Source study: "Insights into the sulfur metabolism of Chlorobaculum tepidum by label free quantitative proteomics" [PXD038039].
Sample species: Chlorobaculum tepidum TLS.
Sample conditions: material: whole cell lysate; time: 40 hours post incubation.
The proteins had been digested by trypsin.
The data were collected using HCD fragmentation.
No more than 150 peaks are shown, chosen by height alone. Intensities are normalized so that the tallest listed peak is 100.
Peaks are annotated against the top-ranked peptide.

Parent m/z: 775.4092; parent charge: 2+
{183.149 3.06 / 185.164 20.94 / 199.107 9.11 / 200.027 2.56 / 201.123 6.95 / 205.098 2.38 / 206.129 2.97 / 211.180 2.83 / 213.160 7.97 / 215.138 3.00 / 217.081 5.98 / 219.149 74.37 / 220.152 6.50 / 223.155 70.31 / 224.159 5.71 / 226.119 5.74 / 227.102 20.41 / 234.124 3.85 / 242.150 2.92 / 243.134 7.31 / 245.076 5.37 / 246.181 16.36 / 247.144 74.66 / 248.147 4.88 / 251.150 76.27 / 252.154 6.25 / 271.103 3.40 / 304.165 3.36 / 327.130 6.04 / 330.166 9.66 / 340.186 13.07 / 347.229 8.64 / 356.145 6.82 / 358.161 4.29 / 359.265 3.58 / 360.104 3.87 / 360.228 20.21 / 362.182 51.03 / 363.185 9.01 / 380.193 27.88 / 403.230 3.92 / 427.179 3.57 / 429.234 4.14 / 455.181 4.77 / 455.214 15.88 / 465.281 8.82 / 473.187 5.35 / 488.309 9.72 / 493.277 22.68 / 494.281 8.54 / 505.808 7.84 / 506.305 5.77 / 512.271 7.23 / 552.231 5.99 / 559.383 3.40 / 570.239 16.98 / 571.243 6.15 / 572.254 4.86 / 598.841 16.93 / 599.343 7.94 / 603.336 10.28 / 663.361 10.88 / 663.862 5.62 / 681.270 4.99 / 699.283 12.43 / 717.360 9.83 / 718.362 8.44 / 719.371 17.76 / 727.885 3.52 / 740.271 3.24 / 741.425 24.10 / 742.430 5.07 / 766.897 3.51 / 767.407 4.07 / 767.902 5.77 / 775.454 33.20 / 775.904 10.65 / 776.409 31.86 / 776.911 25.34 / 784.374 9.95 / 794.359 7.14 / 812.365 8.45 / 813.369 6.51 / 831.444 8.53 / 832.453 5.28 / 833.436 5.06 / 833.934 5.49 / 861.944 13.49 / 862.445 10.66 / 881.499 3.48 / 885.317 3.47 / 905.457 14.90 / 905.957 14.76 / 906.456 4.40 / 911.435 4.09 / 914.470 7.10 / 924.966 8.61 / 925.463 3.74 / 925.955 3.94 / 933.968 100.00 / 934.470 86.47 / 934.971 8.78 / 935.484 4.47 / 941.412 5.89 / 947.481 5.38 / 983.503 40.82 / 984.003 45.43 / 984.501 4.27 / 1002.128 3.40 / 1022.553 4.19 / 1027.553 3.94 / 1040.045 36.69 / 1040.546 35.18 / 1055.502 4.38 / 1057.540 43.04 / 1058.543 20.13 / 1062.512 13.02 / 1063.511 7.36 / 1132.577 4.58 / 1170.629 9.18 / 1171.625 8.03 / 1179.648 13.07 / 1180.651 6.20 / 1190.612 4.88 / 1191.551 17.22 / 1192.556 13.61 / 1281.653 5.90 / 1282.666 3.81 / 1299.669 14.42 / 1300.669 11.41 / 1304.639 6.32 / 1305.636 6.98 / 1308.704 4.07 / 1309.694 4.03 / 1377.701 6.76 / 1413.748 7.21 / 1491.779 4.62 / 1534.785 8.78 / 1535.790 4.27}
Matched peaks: 246.181 is y2+ | 359.265 is y3+ | 488.309 is y4+ | 603.336 is y5+ | 831.444 is y7+ | 1057.540 is y9+ | 1170.629 is y10+ | 1299.669 is y11+ | 251.150 is b2+ | 380.193 is b3+ | 493.277 is b4+ | 719.371 is b6+ | 947.481 is b8+ | 1062.512 is b9+ | 1191.551 is b10+ | 1304.639 is b11+ | 1281.653 is y11-H2O+ | 362.182 is b3-H2O+ | 223.155 is a2+ | 465.281 is a4+ | 766.897 is parent-NH3++ | 340.186 is internal-ELP | 358.161 is internal-ELD | 360.104 is internal-DDE | 455.214 is internal-PELD | 473.187 is internal-ELDD | 570.239 is internal-PELDD | 699.283 is internal-PELDDE | 224.159 is a2+ iso1 | 252.154 is b2+ iso1 | 363.185 is b3-H2O+ iso1 | 494.281 is b4+ iso1 | 571.243 is internal-PELDD iso1 | 832.453 is y7+ iso1 | 1058.543 is y9+ iso1 | 1063.511 is b9+ iso1 | 1171.625 is y10+ iso1 | 1192.556 is b10+ iso1 | 1282.666 is y11-H2O+ iso1 | 1300.669 is y11+ iso1 | 1305.636 is b11+ iso1
Likeliest peptide: HLELPELDDELVK
Match probability: 0.99
Next best: none in contention
Modified residues: none
Monoisotopic mass: 1548.8035 Da
Mass error: +0.2 ppm
Backbone bonds with an ion: 8 of 12
Protein: Trigger factor (tig, Q8KB57)
Position in protein: 236-248
Measured neutral mass: 1548.804 Da
Residues whose order the peaks leave open: H1-L2, P5-E6, L7-D8, V12-K13